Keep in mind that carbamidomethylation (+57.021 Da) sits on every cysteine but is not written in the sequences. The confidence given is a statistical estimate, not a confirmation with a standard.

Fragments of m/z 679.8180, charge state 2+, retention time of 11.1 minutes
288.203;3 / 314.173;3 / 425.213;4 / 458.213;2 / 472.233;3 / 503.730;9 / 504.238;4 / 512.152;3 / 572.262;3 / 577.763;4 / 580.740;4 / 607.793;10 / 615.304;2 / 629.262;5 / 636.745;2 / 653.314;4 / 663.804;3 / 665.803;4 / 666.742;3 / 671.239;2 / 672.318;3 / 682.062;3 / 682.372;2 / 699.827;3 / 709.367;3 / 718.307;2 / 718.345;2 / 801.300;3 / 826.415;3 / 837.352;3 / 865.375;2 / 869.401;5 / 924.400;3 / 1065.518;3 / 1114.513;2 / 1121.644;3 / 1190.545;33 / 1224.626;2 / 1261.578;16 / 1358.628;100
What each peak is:
| m/z | ion |
|---|---|
| 1358.628 | prec |
| 1190.545 | y(10) |
| 1261.578 | y(11) |
| 503.730 | y(8)²⁺ |
| 869.401 | y(7) |
| 425.213 | y(3) |
| 653.314 | y(5) |
| 472.233 | b(5)-H2O |
Interpretation: PAPSHTDIDYSR [99%]
Modifications: none; Chemical formula: C58H87N17O21; Calculated mass: 1357.6262 Da; Error: -3.5 ppm; Matched intensity: 63%; Bond coverage: 6 of 11; Precursor neutral mass: 1357.621 Da; Termini: one end was not made by the enzyme

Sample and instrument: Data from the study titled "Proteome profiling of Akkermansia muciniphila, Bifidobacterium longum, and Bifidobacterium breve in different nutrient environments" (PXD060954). This one is from Akkermansia muciniphila ATCC BAA-835. Experimental condition: strain: ATCC BAA-835; treatment: monoculture; medium: BHI base medium; material: cell pellet; time: 24 h. Enzyme used for proteolysis: trypsin. The instrument used was timsTOF Pro.